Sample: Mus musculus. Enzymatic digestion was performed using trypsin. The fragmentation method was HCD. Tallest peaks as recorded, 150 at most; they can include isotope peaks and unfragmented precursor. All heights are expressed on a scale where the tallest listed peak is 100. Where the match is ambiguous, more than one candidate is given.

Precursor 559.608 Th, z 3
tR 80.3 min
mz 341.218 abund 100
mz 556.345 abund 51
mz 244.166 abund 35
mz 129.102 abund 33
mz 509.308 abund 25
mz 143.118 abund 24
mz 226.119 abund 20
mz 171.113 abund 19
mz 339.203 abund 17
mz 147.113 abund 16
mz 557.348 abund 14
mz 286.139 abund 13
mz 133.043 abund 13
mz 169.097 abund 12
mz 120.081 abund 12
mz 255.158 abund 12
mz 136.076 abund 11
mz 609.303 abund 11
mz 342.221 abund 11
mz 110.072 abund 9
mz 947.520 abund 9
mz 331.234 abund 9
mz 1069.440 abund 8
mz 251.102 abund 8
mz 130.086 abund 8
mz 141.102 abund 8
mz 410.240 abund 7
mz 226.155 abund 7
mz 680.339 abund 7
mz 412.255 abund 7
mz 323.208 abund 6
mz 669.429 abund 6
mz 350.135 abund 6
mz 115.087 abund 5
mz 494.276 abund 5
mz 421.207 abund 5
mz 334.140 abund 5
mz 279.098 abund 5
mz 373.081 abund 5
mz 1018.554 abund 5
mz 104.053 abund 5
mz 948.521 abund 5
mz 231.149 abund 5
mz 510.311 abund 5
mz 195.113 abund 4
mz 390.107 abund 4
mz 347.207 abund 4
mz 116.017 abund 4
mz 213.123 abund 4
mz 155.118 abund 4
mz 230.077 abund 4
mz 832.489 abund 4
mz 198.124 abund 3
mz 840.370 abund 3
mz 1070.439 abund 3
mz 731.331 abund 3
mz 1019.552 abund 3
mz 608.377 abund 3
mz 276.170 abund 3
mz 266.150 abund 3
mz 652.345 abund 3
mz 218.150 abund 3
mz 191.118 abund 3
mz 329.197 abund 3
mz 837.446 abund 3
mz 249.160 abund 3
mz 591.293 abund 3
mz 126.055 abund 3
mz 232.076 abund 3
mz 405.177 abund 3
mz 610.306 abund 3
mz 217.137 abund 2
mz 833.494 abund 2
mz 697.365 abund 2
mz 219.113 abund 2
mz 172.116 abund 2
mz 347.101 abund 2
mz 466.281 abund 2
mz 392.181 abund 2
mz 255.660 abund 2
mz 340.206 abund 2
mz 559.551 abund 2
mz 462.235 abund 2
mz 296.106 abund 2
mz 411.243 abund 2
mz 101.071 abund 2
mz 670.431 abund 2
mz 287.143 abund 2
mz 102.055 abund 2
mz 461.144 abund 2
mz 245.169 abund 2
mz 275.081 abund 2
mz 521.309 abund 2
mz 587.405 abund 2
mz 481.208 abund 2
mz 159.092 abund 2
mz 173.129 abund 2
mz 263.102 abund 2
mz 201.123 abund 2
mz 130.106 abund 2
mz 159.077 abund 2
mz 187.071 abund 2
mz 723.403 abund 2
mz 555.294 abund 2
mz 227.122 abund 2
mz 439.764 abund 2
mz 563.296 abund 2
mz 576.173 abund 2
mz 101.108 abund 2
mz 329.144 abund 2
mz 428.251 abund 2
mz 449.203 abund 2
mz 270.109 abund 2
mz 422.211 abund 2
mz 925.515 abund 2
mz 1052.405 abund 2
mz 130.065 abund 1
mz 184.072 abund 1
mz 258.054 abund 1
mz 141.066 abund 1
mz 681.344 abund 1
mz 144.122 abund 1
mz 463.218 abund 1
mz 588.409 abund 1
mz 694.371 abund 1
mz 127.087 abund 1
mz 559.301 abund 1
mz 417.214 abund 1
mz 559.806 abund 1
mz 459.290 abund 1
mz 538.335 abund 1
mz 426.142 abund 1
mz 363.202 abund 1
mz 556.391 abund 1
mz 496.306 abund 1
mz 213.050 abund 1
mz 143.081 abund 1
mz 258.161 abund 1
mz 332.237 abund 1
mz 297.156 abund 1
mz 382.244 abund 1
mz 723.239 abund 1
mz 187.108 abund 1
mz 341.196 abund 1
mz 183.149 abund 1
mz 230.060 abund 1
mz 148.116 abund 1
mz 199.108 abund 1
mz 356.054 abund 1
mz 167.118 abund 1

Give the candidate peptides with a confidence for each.
  KFAFDAC[Carbamidomethyl]NDVPAPPK (0.99)

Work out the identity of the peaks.
a1 (101.108), imm. F (120.081), y1-H2O (129.102), y1-NH3 (130.086), y1-H2O M+1 (130.106), imm. C(cam) (133.043), internal-PA-CO (141.102), y1 (147.113), y1 M+1 (148.116), internal-DA-CO (159.077), internal-PP-CO (167.118), internal-PA (169.097), y3²⁺ (171.113), internal-DA (187.071), internal-FA-CO (191.118), internal-PP (195.113), internal-FA (219.113), y2-H2O (226.155), internal-ND (230.077), internal-AC[Carbamidomethyl] (232.076), y2 (244.166), y2 M+1 (245.169), y5²⁺ (255.158), y5²⁺ M+1 (255.660), b2-H2O (258.161), internal-FD (263.102), internal-PAP (266.150), internal-C[Carbamidomethyl]N (275.081), b2 (276.170), y3-H2O (323.208), internal-NDV (329.144), b3-H2O (329.197), internal-AFD (334.140), y3 (341.218), y3 M+1 (342.221), internal-DAC[Carbamidomethyl] (347.101), b3 (347.207), internal-PAPP (363.202), internal-C[Carbamidomethyl]ND (390.107), internal-AFDA (405.177), y4 (412.255), internal-DAC[Carbamidomethyl]N (461.144), a4 (466.281), internal-FAFD (481.208), b4 (494.276), y5 (509.308), y5 M+1 (510.311), b5-H2O (591.293), y6 (608.377), b5 (609.303), b5 M+1 (610.306), a6 (652.345), b6 (680.339), b6 M+1 (681.344), y7 (723.403), y8 (837.446), b7 (840.370), b9-NH3 (1052.405), b9 (1069.440), b9 M+1 (1070.439)
Likely interfering peptide: VADYIPQLAK, charge 2, m/z 559.32; its peaks: y2 (218.150), b3 (286.139), y3 (331.234), b4 (449.203), y4 (459.290), y5 (556.345), y6 (669.429), y7 (832.489), y8 (947.520), y9 (1018.554)